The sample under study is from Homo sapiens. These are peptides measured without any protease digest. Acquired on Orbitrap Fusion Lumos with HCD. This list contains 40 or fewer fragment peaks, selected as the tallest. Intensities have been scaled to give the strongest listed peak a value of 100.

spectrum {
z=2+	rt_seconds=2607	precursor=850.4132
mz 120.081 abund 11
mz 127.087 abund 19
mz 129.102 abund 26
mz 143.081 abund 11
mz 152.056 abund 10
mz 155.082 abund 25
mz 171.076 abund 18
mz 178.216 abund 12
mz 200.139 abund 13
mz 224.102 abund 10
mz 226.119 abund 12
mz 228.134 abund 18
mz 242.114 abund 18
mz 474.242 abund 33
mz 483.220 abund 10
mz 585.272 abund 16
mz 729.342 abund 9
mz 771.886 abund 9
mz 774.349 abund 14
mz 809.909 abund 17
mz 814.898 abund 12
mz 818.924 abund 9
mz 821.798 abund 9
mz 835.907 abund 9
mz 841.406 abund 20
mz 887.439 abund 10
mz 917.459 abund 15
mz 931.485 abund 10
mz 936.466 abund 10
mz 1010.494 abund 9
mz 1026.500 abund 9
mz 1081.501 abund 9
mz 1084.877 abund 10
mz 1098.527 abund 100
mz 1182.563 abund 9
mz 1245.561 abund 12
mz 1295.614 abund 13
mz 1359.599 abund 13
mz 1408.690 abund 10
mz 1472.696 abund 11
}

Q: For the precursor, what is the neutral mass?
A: Taking the proton mass 1.00728 off the m/z and then multiplying by 2 gives 1698.812 Da.

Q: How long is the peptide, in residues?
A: The peptide has 15 residues.

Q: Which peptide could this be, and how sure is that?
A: QVLNM[Oxidation]PNLNADQRNG
How sure: secure, 99%
Close rivals: none

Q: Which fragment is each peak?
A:
474.242,y4
774.349,y7
887.439,y8
1098.527,y10
1245.561,y11
1359.599,y12
1472.696,y13
228.134,b2
1081.501,y10-17
1295.614,y12-64
1408.690,y13-64
585.272,b5-17
200.139,a2
841.406,precursor-18^2

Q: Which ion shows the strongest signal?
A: It is y10 at m/z 1098.527: the last 10 residues (PNLNADQRNG), charge 1+.

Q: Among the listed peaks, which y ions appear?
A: y4, y7, y8, y10, y11, y12 and y13.

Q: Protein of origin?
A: Immunoglobulin G-binding protein A (spa, P38507, Staphylococcus aureus), residues 49 to 63.